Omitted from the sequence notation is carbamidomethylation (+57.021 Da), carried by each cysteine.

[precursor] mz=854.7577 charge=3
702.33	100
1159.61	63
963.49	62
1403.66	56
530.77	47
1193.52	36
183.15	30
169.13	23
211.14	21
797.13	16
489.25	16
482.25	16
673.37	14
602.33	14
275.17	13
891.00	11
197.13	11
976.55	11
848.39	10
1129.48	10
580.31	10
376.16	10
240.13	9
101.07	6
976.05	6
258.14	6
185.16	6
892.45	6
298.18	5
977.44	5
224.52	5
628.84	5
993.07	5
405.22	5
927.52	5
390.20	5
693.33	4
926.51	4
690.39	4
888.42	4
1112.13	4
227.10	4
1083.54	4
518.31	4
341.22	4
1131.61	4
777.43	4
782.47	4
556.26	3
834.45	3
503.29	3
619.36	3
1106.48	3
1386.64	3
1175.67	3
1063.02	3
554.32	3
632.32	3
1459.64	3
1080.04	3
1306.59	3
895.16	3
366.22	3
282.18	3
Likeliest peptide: APVHITASGEPVPISEESEELDQK - 99%
Mods: none; Theoretical neutral mass: 2561.2497 Da; Explained intensity: 76%; Organism: Homo sapiens
Identified fragments: 101.07 = Q immonium | 169.13 = int. PV-CO | 183.15 = int. PI-CO | 197.13 = int. PV | 211.14 = int. PI | 227.10 = int. EP | 258.14 = y2-NH3 | 275.17 = y2 | 298.18 = int. PIS | 390.20 = y3 | 405.22 = b4 | 482.25 = b10++ | 503.29 = y4 | 518.31 = b5 | 530.77 = b11++ | 556.26 = int. PISEE | 580.31 = b12++ | 619.36 = b6 | 628.84 = b13++ | 632.32 = y5 | 690.39 = b7 | 693.33 = y12-H2O++ | 702.33 = y12++ | 777.43 = b8 | 834.45 = b9 | 848.39 = y7 | 892.45 = b18-H2O++ | 963.49 = b10 | 977.44 = y8 | 1106.48 = y9 | 1131.61 = a12 | 1159.61 = b12 | 1193.52 = y10 | 1306.59 = y11 | 1386.64 = y12-NH3 | 1403.66 = y12

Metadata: organism=Homo sapiens. The sample: material: cells; strain: 143B.TK- and its rho0 derivative (mixed); method: SILAC labelling, Q Exactive; silac mix: rho0 cells versus parental 143B.TK- cells. Acquired with HCD fragmentation.